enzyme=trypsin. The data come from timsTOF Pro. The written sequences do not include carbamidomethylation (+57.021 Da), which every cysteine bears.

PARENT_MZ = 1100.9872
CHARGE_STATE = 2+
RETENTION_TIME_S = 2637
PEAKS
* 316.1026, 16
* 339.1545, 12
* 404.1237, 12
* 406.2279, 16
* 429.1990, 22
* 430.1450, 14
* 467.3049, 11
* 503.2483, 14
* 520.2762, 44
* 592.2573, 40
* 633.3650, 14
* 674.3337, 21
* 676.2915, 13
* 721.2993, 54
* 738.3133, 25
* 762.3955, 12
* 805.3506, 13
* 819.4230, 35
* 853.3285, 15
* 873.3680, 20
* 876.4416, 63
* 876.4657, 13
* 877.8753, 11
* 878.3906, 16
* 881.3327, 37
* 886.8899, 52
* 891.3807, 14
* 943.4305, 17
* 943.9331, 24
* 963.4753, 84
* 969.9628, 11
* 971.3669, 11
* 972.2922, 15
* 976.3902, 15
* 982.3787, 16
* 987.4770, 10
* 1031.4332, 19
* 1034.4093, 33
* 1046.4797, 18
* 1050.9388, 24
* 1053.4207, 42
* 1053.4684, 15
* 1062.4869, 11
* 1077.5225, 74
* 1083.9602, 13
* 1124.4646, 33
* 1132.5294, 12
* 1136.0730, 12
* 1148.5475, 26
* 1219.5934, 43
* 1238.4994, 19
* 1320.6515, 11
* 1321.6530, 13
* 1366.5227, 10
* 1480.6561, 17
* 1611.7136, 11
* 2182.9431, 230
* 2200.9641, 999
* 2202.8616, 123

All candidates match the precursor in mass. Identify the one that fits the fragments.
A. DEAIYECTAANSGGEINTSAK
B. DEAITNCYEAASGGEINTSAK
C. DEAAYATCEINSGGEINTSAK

(A)
The counts of b and y ions that match are 23 for A, 11 for B and 11 for C.

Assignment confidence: near certain
Peak labels:
- 406.2279: y4
- 429.1990: b4
- 503.2483: y5-NH3
- 520.2762: y5
- 592.2573: b5
- 633.3650: y6
- 721.2993: b6
- 762.3955: y7
- 805.3506: y16++
- 819.4230: y8
- 876.4416: y9
- 877.8753: y17-H2O++
- 878.3906: y17-NH3++
- 881.3327: b7
- 886.8899: y17++
- 943.4305: y18++
- 943.9331: y18++ M+1
- 963.4753: y10
- 969.9628: y19-H2O++
- 982.3787: b8
- 1053.4207: b9
- 1077.5225: y11
- 1124.4646: b10
- 1148.5475: y12
- 1219.5934: y13
- 1238.4994: b11
- 1320.6515: y14
- 1321.6530: y14 M+1
- 1480.6561: y15
- 2200.9641: precursor